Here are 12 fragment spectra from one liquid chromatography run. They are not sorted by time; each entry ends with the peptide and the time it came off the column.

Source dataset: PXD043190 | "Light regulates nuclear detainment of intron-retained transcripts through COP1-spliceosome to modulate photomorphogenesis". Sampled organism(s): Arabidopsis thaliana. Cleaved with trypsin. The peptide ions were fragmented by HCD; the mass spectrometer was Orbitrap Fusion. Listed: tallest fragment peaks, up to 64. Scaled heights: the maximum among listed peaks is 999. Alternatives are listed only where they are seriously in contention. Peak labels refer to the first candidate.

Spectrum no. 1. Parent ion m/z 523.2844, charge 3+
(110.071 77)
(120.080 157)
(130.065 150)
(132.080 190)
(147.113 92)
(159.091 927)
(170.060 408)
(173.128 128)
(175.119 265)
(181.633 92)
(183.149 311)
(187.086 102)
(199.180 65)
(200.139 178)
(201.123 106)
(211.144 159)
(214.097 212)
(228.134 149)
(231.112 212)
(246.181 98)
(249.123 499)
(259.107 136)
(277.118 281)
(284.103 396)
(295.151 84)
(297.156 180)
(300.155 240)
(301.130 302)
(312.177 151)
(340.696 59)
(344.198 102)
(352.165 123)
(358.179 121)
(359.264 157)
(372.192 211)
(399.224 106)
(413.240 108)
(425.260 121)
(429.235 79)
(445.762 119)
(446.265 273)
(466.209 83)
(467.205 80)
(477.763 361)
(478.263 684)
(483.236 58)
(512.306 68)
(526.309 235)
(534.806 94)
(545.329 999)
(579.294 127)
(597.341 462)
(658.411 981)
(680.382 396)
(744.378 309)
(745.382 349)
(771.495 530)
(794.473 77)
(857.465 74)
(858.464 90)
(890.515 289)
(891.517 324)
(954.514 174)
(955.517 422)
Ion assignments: 175.119 [y1 +R], 312.177 [y2 +H], 425.260 [y3 +L], 526.309 [y4 +T], 597.341 [y5 +A], 744.378 [y6 +M[+15.9949]], 857.465 [y7 +I], 429.235 [y7^2+], 954.514 [y8 +P], 477.763 [y8^2+], 301.130 [b2 +WN], 295.151 [y2-NH3], 680.382 [y6-CH4SO], 890.515 [y8-CH4SO], 445.762 [y8-CH4SO^2+], 284.103 [b2-NH3], 483.236 [b4-H2O], 358.179 [int PIM[+15.9949]], 110.071 [imm. H], 159.091 [imm. W], 891.517 [y8-CH4SO iso1]
Top candidate: WNLSLPIM[+15.9949]ATLHR
Probability correct: 99%
Close rivals: none close
RT: 96.7 min

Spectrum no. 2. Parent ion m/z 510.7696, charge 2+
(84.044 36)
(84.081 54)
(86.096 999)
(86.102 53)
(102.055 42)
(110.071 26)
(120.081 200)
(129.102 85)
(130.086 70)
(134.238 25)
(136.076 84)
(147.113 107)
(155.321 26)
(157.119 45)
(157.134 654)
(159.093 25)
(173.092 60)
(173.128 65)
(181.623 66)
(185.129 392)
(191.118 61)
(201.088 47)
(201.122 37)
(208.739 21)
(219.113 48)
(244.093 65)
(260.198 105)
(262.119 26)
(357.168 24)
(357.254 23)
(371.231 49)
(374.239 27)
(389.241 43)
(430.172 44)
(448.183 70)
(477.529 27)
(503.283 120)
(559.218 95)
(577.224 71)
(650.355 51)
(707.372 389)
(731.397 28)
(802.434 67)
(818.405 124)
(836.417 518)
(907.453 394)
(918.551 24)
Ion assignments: 147.113 [y1 +K], 260.198 [y2 +L], 389.241 [y3 +E], 503.283 [y4 +N], 650.355 [y5 +F], 707.372 [y6 +G], 836.417 [y7 +E], 907.453 [y8 +A], 185.129 [b2 +LA], 129.102 [y1-H2O], 130.086 [y1-NH3], 371.231 [y3-H2O], 818.405 [y7-H2O], 157.134 [a2], 173.092 [int AE-CO], 201.088 [int AE], 244.093 [int NE], 262.119 [int FN], 448.183 [int EGFN], 84.044 [imm. E-H2O], 84.081 [imm. K-NH3], 86.096 [imm. L/I], 102.055 [imm. E], 120.081 [imm. F]
Top candidate: LAEGFNELK
Probability correct: 99%
Close rivals: none close
RT: 50.8 min

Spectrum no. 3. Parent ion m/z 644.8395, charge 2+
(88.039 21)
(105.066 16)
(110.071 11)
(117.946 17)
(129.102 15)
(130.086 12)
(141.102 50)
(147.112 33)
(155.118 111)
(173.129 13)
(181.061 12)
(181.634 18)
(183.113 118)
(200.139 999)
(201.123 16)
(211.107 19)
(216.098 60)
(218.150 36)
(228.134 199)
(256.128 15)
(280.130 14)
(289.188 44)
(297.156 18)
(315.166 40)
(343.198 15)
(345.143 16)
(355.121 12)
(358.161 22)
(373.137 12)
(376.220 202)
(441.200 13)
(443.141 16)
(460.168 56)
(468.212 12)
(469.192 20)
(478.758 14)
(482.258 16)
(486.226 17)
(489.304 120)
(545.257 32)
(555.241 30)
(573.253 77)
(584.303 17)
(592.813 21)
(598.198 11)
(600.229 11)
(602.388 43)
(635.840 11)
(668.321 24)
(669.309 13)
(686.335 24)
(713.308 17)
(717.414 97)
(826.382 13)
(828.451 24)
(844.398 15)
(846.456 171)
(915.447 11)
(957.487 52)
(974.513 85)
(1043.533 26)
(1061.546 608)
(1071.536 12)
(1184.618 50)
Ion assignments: 147.112 [y1 +K], 218.150 [y2 +A], 289.188 [y3 +A], 376.220 [y4 +S], 489.304 [y5 +I], 602.388 [y6 +I], 717.414 [y7 +D], 846.456 [y8 +E], 974.513 [y9 +Q], 1061.546 [y10 +S], 228.134 [b2 +NI], 315.166 [b3 +S], 1071.536 [b10], 129.102 [y1-H2O], 130.086 [y1-NH3], 201.123 [y2-NH3], 828.451 [y8-H2O], 957.487 [y9-NH3], 478.758 [y9-H2O^2+], 1043.533 [y10-H2O], 211.107 [b2-NH3], 297.156 [b3-H2O], 555.241 [b5-NH3], 200.139 [a2], 635.840 [precursor-H2O^2+], 216.098 [int SQ], 343.198 [int ISAA], 345.143 [int SQE], 358.161 [int EDI], 373.137 [int QED], 460.168 [int SQED], 88.039 [imm. D]
Top candidate: NISQEDIISAAK
Probability correct: 99%
Close rivals: none close
RT: 55.9 min

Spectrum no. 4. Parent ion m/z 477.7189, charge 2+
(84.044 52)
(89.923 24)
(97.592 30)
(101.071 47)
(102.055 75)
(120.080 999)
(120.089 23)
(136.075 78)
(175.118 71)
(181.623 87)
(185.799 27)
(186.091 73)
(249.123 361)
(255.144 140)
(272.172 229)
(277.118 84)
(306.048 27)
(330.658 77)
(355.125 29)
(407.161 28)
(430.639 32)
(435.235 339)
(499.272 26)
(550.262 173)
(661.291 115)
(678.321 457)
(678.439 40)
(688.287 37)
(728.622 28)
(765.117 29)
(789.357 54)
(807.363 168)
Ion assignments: 175.118 [y1 +R], 272.172 [y2 +P], 435.235 [y3 +Y], 550.262 [y4 +D], 678.321 [y5 +Q], 807.363 [y6 +E], 277.118 [b2 +FE], 255.144 [y2-NH3], 661.291 [y5-NH3], 330.658 [y5-H2O^2+], 789.357 [y6-H2O], 249.123 [a2], 84.044 [imm. E-H2O], 101.071 [imm. Q], 102.055 [imm. E], 120.080 [imm. F], 136.075 [imm. Y]
Top candidate: FEQDYPR
Probability correct: 99%
Close rivals: none close
RT: 26.8 min

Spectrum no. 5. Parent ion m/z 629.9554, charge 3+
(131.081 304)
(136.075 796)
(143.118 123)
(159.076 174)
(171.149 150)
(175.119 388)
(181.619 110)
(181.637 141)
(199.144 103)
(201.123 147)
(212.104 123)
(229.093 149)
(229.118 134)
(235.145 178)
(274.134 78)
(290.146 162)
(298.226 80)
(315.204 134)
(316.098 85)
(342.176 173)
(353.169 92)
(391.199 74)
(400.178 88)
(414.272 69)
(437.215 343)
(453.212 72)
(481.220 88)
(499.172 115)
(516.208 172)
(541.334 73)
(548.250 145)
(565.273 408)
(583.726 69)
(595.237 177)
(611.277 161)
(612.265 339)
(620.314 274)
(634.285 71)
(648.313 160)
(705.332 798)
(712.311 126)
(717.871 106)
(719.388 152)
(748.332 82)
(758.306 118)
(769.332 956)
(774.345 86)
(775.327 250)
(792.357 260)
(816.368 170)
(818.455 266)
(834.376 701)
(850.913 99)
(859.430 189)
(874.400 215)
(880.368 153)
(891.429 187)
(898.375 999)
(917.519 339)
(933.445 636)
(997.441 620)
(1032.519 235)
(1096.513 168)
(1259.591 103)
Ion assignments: 175.119 [y1 +R], 290.146 [y2 +D], 437.215 [y3 +F], 565.273 [y4 +Q], 712.311 [y5 +M[+15.9949]], 769.332 [y6 +G], 898.375 [y7 +E], 997.441 [y8 +V], 1096.513 [y9 +V], 1259.591 [y10 +Y], 159.076 [b2 +SA], 516.208 [b5 +ENN], 792.357 [b7 +LY], 891.429 [b8 +V], 548.250 [y4-NH3], 274.134 [y4-H2O^2+], 648.313 [y5-CH4SO], 705.332 [y6-CH4SO], 834.376 [y7-CH4SO], 880.368 [y7-H2O], 933.445 [y8-CH4SO], 1032.519 [y9-CH4SO], 499.172 [b5-NH3], 611.277 [b6-H2O], 612.265 [b6-NH3], 774.345 [b7-H2O], 775.327 [b7-NH3], 874.400 [b8-NH3], 131.081 [a2], 171.149 [int VV-CO], 199.144 [int VV], 201.123 [int VE-CO], 229.093 [int NN], 229.118 [int VE], 342.176 [int NNL], 391.199 [int NLY], 136.075 [imm. Y]
Top candidate: SAENNLYVVEGM[+15.9949]QFDR
Probability correct: 99%
Close rivals: none close
RT: 72.4 min

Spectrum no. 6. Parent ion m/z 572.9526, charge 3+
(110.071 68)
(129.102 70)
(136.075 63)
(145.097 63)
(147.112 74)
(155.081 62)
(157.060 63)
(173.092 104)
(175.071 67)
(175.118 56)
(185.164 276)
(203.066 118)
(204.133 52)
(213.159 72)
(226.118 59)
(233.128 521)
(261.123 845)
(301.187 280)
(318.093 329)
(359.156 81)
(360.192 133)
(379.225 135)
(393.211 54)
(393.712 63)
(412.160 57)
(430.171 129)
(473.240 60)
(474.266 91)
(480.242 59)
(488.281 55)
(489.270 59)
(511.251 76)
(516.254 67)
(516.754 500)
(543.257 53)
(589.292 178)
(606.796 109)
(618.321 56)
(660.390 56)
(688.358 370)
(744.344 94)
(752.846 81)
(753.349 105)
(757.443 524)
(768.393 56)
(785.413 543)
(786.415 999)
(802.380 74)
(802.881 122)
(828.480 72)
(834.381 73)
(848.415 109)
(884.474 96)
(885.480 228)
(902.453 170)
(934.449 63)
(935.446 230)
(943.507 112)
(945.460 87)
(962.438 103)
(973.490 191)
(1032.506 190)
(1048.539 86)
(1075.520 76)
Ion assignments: 147.112 [y1 +K], 204.133 [y2 +G], 301.187 [y3 +P], 489.270 [y5 +TS], 834.381 [y8 +ESE], 962.438 [y9 +Q], 1075.520 [y10 +I], 606.796 [y11^2+ +H], 752.846 [y13^2+ +EY], 802.380 [y14^2+ +V], 213.159 [b2 +IV], 129.102 [y1-H2O], 185.164 [a2], 110.071 [imm. H], 136.075 [imm. Y], 753.349 [y13^2+ iso1], 802.881 [y14^2+ iso1]
Top candidate: IVEYHIQESETSPGK
Probability correct: 99%
Close rivals: none close
RT: 39.2 min

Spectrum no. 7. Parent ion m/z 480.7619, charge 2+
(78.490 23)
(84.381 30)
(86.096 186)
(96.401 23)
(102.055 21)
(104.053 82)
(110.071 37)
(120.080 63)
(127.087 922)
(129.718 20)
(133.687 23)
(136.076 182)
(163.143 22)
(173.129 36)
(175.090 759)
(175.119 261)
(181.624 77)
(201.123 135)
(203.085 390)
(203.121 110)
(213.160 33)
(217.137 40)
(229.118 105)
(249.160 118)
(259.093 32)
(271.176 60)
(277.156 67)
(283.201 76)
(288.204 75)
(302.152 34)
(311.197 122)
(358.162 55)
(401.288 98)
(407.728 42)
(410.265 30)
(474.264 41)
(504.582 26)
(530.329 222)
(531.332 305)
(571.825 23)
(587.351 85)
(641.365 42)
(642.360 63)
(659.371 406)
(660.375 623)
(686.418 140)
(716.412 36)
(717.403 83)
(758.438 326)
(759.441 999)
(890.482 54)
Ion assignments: 175.119 [y1 +R], 288.204 [y2 +L], 401.288 [y3 +L], 530.329 [y4 +E], 659.371 [y5 +E], 758.438 [y6 +V], 203.085 [b2 +AM], 302.152 [b3 +V], 271.176 [y2-NH3], 641.365 [y5-H2O], 175.090 [a2], 358.162 [int VEE], 86.096 [imm. L/I], 102.055 [imm. E], 104.053 [imm. M]
Top candidate: AMVEELLR
Probability correct: 99%
Close rivals: none close
RT: 65.7 min

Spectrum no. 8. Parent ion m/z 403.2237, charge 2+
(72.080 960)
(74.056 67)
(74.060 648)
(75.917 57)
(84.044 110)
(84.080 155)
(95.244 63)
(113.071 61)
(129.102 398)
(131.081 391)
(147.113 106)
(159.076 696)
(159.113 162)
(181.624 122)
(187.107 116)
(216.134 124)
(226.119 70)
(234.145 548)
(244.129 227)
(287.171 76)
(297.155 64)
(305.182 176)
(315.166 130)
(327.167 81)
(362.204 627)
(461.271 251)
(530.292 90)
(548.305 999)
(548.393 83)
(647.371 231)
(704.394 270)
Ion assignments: 147.113 [y1 +K], 234.145 [y2 +S], 305.182 [y3 +A], 362.204 [y4 +G], 461.271 [y5 +V], 548.305 [y6 +S], 647.371 [y7 +V], 704.394 [y8 +G], 159.076 [b2 +TG], 129.102 [y1-H2O], 216.134 [y2-H2O], 287.171 [y3-H2O], 530.292 [y6-H2O], 327.167 [b4-H2O], 74.060 [a1], 131.081 [a2], 159.113 [int VS-CO], 187.107 [int VS], 226.119 [int GVS-H2O], 244.129 [int GVS], 315.166 [int SVGA], 72.080 [imm. V], 84.080 [imm. K-NH3]
Top candidate: TGVSVGASK
Probability correct: 99%
Close rivals: none close
RT: 16.2 min

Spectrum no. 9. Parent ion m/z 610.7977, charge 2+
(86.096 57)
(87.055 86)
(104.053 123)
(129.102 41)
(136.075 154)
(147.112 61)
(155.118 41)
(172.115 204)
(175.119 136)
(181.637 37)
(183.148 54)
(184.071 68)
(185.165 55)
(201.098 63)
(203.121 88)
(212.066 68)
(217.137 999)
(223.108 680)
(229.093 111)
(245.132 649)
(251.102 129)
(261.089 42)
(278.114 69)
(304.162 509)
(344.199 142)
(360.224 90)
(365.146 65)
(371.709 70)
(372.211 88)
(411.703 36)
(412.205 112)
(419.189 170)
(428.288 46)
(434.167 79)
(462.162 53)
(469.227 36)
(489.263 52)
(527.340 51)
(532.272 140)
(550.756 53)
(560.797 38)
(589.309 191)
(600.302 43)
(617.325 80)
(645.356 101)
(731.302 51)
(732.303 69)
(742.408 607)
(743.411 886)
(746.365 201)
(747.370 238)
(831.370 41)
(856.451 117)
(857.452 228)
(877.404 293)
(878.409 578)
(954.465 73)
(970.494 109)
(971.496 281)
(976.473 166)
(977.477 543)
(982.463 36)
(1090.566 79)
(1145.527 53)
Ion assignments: 175.119 [y1 +R], 304.162 [y2 +E], 419.189 [y3 +D], 532.272 [y4 +I], 645.356 [y5 +I], 742.408 [y6 +P], 371.709 [y6^2+], 856.451 [y7 +N], 970.494 [y8 +N], 251.102 [b2 +SY], 365.146 [b3 +N], 462.162 [b4-NH3], 223.108 [a2], 86.096 [imm. L/I], 87.055 [imm. N], 136.075 [imm. Y]
Top candidate: SYNNPIIDER
Probability correct: 99%
Close rivals: none close
RT: 46.8 min

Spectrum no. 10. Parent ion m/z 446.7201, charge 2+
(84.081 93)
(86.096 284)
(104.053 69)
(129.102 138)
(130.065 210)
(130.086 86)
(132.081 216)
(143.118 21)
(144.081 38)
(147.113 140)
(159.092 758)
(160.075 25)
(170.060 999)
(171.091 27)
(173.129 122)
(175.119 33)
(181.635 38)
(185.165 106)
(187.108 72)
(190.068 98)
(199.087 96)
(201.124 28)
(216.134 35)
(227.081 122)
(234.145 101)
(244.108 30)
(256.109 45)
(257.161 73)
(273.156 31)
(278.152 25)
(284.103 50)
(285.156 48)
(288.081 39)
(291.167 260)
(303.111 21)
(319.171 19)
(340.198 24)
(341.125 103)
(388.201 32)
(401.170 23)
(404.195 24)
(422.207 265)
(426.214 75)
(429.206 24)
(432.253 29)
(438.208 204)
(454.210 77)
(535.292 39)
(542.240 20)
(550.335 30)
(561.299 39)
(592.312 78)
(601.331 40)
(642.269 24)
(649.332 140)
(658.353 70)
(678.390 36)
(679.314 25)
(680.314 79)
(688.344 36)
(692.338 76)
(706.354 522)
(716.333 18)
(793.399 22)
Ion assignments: 147.113 [y1 +K], 234.145 [y2 +S], 291.167 [y3 +G], 422.207 [y4 +M], 535.292 [y5 +I], 592.312 [y6 +G], 649.332 [y7 +G], 706.354 [y8 +G], 244.108 [b2 +WG], 129.102 [y1-H2O], 130.086 [y1-NH3], 216.134 [y2-H2O], 273.156 [y3-H2O], 404.195 [y4-H2O], 688.344 [y8-H2O], 438.208 [precursor-NH3^2+], 285.156 [int GGGI], 84.081 [imm. K-NH3], 86.096 [imm. L/I], 104.053 [imm. M], 159.092 [imm. W]
Top candidate: WGGGIMGSK
Probability correct: 99%
Close rivals: none close
RT: 42.1 min

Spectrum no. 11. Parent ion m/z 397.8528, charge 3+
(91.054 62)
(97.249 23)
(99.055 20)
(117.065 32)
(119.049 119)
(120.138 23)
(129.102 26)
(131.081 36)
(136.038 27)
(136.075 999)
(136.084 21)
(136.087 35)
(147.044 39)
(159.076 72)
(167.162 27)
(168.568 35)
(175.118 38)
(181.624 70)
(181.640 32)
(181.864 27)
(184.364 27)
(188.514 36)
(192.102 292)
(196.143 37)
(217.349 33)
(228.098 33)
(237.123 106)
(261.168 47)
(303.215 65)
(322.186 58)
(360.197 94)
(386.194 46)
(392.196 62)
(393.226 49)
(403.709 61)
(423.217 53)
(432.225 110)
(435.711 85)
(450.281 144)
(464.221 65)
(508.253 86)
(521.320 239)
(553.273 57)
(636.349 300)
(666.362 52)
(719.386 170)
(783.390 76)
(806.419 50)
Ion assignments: 303.215 [y2 +RK], 450.281 [y3 +F], 521.320 [y4 +A], 261.168 [y4^2+], 636.349 [y5 +D], 783.390 [y6 +M[+15.9949]], 392.196 [y6^2+], 435.711 [y7^2+ +S], 464.221 [y8^2+ +G], 129.102 [y1-H2O], 719.386 [y6-CH4SO], 360.197 [y6-CH4SO^2+], 806.419 [y7-CH4SO], 432.225 [y8-CH4SO^2+], 237.123 [a2], 131.081 [int TG-CO], 159.076 [int TG], 136.075 [imm. Y]
Top candidate: YTGSM[+15.9949]DAFRK
Probability correct: 99%
Close rivals: none close
RT: 18.9 min

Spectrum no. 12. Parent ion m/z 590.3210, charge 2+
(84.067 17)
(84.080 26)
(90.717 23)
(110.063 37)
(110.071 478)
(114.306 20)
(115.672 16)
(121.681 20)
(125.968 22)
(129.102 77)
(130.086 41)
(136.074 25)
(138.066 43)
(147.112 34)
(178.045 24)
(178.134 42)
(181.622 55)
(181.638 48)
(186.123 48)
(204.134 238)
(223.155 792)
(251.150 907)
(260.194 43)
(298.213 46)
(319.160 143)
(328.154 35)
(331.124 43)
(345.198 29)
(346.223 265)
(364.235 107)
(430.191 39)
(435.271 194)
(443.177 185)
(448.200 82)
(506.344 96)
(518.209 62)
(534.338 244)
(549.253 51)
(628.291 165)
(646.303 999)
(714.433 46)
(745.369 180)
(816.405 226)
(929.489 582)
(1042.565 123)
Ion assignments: 147.112 [y1 +K], 204.134 [y2 +G], 319.160 [y3 +D], 448.200 [y4 +E], 549.253 [y5 +T], 646.303 [y6 +P], 745.369 [y7 +V], 816.405 [y8 +A], 929.489 [y9 +L], 1042.565 [y10 +L], 251.150 [b2 +HL], 364.235 [b3 +L], 435.271 [b4 +A], 534.338 [b5 +V], 129.102 [y1-H2O], 130.086 [y1-NH3], 186.123 [y2-H2O], 430.191 [y4-H2O], 628.291 [y6-H2O], 346.223 [b3-H2O], 714.433 [b7-H2O], 223.155 [a2], 506.344 [a5], 298.213 [int LLA], 443.177 [int PTED], 84.080 [imm. K-NH3], 110.071 [imm. H]
Top candidate: HLLAVPTEDGK
Probability correct: 99%
Close rivals: none close
RT: 39.4 min